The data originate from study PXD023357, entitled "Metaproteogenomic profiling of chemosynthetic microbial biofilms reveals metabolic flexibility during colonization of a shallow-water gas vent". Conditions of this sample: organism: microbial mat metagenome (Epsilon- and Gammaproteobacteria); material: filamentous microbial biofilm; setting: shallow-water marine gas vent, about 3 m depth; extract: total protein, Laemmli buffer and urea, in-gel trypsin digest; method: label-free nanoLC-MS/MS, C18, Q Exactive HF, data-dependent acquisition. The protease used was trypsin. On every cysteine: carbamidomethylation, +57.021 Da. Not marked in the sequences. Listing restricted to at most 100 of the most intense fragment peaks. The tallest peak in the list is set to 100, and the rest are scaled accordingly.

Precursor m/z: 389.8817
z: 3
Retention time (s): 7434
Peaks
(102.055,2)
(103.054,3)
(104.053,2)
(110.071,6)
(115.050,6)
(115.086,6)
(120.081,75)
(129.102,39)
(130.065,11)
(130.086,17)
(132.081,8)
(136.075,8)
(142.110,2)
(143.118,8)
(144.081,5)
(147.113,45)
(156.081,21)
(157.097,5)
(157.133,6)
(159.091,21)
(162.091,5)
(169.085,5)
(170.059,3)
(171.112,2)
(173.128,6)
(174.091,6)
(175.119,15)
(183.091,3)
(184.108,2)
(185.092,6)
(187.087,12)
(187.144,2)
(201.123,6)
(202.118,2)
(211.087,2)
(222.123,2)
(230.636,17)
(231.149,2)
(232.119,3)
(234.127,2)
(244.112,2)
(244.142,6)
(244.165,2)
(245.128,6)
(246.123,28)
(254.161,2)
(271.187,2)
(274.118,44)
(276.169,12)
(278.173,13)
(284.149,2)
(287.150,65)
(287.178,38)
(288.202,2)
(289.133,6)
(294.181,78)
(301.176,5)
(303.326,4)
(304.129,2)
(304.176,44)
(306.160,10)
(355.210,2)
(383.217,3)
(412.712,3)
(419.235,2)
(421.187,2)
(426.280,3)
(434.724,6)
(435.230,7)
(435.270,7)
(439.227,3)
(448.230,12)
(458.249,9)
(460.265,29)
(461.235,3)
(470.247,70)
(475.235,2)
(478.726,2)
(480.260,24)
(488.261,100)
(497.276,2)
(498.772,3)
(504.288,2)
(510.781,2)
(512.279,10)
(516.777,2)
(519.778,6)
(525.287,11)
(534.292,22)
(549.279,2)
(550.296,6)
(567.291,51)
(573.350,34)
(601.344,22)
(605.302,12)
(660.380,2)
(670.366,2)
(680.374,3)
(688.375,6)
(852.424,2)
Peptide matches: {"FRPSLSWFK": 0.99}
PTMs: none; Theoretical neutral mass: 1166.6237 Da; Cleavages seen: 7 of 8; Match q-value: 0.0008; Neutral mass: 1166.623 Da; Order not shown by the fragments: P3-S4
Explained peaks: {"120.081": "imm. F", "129.102": "y1-H2O", "130.086": "y1-NH3", "144.081": "b2-NH3(2+)", "147.113": "y1", "157.097": "int PS-CO", "159.091": "imm. W", "173.128": "int SL-CO", "185.092": "int PS", "201.123": "int SL", "232.119": "y3-NH3(2+)", "246.123": "int SW-CO", "254.161": "int RP", "274.118": "int SW", "276.169": "y2-H2O", "284.149": "y4(2+)", "287.150": "b2-NH3", "294.181": "y2", "301.176": "b5(2+)", "304.176": "b2", "383.217": "b3-H2O", "421.187": "int SWF", "460.265": "a4", "470.247": "b4-H2O", "480.260": "y3", "488.261": "b4", "510.781": "y8(2+)", "549.279": "y4-H2O", "567.291": "y4", "573.350": "a5", "601.344": "b5", "660.380": "a6", "670.366": "b6-H2O", "680.374": "y5", "688.375": "b6"}